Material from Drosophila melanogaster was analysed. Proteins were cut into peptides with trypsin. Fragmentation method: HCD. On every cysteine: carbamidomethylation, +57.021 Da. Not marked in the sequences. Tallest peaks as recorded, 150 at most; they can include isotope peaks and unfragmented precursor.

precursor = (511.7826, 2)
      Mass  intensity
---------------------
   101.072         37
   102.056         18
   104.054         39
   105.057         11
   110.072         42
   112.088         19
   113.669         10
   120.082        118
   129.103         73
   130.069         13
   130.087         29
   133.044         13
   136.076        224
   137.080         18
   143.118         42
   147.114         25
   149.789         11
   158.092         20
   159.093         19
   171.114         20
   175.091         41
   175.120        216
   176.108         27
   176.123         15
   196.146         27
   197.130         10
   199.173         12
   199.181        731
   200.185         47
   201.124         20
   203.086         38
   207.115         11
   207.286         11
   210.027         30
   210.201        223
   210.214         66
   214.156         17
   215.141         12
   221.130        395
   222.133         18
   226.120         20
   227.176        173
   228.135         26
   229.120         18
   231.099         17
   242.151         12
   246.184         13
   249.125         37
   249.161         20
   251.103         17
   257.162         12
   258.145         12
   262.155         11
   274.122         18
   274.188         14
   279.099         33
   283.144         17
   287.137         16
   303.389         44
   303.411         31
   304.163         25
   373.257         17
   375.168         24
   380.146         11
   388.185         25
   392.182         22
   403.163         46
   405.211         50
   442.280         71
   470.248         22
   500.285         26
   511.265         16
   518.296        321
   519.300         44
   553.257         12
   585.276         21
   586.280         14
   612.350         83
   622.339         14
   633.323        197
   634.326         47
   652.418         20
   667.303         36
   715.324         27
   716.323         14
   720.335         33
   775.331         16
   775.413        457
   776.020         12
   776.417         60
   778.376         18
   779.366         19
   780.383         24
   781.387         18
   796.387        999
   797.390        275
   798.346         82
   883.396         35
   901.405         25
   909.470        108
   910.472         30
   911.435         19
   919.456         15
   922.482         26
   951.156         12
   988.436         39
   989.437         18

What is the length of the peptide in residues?
Residue count: 8.

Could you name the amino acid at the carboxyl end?
Arginine, R.

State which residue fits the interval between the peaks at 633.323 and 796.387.
Delta = 163.064; match: tyrosine (Y) (residue mass 163.063).

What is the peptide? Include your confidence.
{"LIYDLTER": 0.99}

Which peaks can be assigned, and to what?
796.387 = y6; 199.181 = a2; 518.296 = y4; 797.390 = y6+i; 136.076 = imm Y; 175.120 = y1; 633.323 = y5; 227.176 = b2; 909.470 = y7; 405.211 = y3; 634.326 = y5+i; 200.185 = a2+i; 519.300 = y4+i; 279.099 = int. YD; 910.472 = y7+i; 500.285 = y4-H2O; 388.185 = y3-NH3; 304.163 = y2; 392.182 = int. IYD; 201.124 = int. DL-CO; 158.092 = y1-NH3; 112.088 = imm R-NH3; 779.366 = y6-NH3; 229.120 = int. DL; 137.080 = imm Y+i; 102.056 = imm E; 778.376 = y6-H2O; 251.103 = int. YD-CO; 231.099 = int. TE; 287.137 = y2-NH3; 176.123 = y1+i; 215.141 = int. LT; 197.130 = int. LT-H2O

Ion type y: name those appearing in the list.
y1, y2, y3, y4, y5, y6 and y7.

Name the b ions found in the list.
b2.

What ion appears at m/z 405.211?
The signal at m/z 405.211 is annotated y3: the last 3 residues (TER), charge 1+.

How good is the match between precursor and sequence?
By calculation the m/z is 511.7795, which means an error of +6.1 ppm.